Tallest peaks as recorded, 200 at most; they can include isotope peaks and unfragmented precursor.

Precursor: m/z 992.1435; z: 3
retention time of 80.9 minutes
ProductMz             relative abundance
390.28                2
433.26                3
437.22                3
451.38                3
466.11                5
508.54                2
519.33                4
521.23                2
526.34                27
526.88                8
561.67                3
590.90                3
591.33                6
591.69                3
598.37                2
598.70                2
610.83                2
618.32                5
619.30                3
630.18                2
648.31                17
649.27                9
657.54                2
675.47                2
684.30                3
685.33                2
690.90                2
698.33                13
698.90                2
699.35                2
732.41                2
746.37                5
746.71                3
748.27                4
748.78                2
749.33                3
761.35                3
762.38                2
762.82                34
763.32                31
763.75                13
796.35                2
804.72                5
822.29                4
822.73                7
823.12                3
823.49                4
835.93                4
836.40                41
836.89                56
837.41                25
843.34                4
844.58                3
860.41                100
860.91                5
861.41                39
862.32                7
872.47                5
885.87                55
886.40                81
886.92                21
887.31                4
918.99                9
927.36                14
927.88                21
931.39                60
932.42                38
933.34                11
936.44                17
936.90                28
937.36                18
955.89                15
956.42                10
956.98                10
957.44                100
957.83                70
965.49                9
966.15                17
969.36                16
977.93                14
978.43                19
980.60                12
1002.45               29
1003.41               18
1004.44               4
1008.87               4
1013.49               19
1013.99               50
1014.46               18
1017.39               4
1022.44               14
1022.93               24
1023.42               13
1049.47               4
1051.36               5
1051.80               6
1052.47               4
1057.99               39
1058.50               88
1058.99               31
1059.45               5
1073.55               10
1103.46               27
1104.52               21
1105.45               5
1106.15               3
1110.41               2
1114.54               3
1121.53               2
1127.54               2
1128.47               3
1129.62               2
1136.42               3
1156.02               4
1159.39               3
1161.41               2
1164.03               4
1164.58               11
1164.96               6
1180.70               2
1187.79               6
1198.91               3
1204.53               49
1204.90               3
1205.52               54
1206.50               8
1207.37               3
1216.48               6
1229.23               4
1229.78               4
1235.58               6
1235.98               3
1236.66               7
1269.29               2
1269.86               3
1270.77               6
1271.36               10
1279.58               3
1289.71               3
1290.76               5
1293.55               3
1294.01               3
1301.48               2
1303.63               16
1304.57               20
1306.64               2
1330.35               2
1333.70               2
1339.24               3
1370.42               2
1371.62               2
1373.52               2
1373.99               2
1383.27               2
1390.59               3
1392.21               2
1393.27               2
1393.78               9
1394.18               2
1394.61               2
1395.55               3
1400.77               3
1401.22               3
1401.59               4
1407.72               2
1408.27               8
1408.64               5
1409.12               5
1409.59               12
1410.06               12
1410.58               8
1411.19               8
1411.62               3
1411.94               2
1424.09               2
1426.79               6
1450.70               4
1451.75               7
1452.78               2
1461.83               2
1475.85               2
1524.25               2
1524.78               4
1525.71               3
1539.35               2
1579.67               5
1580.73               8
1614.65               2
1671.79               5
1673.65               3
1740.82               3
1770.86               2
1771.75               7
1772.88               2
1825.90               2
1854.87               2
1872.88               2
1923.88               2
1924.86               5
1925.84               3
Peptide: [TMTpro]-FREQADALC[Carbamidomethyl]EFVTTAAPDEEQSR
How sure: 99%
Modified residues: a TMTpro tag on the N-terminus and carbamidomethylation on C9
Molecular formula: C120[13C]7H197N33[15N]2O45S
Theoretical neutral mass: 2973.4099 Da
Matched intensity: 40%
Cleavages seen: 13 of 22
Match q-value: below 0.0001
From protein: Acyl-CoA dehydrogenase (KY5_7969, A0A291QN75)
Order not shown by the fragments: F1-D6, A7-L8, E20-R23
Matched peaks: y4 = 519.33; b6(2+) = 526.34; b2-17 = 591.33; y5 = 648.31; y5 isotope = 649.27; b9(2+) = 698.33; b10(2+) = 762.82; y6 = 763.32; b11(2+) = 836.89; y7-17 = 843.34; y7 = 860.41; b12(2+) = 886.40; y16(2+) or b13-18(2+) = 927.36; y8 = 931.39; y8 isotope = 932.42; b13(2+) = 936.90; b14-18(2+) = 977.93; y9 = 1002.45; y9 isotope = 1003.41; b15-18(2+) = 1013.49; b15(2+) = 1022.93; b16(2+) = 1058.50; y10 = 1103.46; y10 isotope = 1104.52; b18(2+) = 1164.03; y11 = 1204.53; b8 = 1235.58; y12 = 1303.63; y13 = 1450.70; b10 = 1524.78; b10 isotope = 1525.71; y14 = 1579.67; b11 = 1671.79; b12 = 1770.86; y17 = 1923.88

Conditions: Sample origin: Streptomyces formicae. Recorded for this sample: material: whole-cell biomass; medium: SFM agar; time: 5 days growth. Peptides were generated by digestion with trypsin. MS2 spectra: CID, acquired on Orbitrap Eclipse. Fragment m/z values are accurate only to about 0.5.